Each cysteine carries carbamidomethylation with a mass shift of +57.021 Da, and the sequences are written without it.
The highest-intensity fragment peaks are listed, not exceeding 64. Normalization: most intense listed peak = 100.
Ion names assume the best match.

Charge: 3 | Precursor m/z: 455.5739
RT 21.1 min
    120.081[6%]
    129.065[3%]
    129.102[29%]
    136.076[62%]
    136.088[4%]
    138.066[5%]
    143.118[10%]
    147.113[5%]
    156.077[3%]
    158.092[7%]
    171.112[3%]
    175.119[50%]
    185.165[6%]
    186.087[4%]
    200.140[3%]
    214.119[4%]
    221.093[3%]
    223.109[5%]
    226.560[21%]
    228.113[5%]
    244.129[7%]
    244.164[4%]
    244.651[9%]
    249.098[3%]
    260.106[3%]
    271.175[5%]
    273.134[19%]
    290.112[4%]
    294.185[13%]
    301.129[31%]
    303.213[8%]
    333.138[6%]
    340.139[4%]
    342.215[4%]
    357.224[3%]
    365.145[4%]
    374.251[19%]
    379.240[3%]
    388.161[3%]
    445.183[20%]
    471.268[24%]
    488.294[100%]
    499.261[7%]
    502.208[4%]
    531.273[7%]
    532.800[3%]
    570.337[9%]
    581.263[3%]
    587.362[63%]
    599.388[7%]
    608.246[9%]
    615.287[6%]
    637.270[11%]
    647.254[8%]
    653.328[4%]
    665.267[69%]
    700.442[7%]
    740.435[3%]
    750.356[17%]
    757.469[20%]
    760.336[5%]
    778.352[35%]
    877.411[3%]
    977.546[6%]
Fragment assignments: 175.119 [y1 +R], 303.213 [y2 +K], 374.251 [y3 +A], 488.294 [y4 +N], 244.651 [y4(2+)], 587.362 [y5 +V], 294.185 [y5(2+)], 700.442 [y6 +L], 757.469 [y7 +G], 379.240 [y7(2+)], 977.546 [y9 +GY], 532.800 [y10(2+) +S], 301.129 [b2 +HY], 388.161 [b3 +S], 445.183 [b4 +G], 608.246 [b5 +Y], 665.267 [b6 +G], 333.138 [b6(2+)], 778.352 [b7 +L], 877.411 [b8 +V], 158.092 [y1-17], 357.224 [y3-17], 471.268 [y4-17], 570.337 [y5-17], 342.215 [y6-17(2+)], 740.435 [y7-17], 647.254 [b6-18], 760.336 [b7-18], 273.134 [a2], 637.270 [a6], 750.356 [a7], 143.118 [int GL-28], 171.112 [int GL], 186.087 [int NA], 200.140 [int AK], 214.119 [int VN], 221.093 [int GY], 365.145 [int SGYG], 136.076 [immonium Y]
Best hit: HYSGYGLVNAKR
How sure: 99%
Also possible: n/a
Modified residues: none; Molecular formula: C61H93N19O17; Intensity explained: 81%; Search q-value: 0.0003; Species: Fervidobacterium changbaicum; Neutral mass: 1363.700 Da; Peptide ends: one end was not made by the enzyme; Residues the ladder does not order: H1-Y2

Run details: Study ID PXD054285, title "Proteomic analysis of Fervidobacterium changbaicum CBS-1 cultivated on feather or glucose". The sample was taken from Fervidobacterium changbaicum. Sample conditions: strain: CBS-1; genome: CP026721. Enzyme used for proteolysis: trypsin. The mass spectrometer used for acquisition was Orbitrap Exploris 480.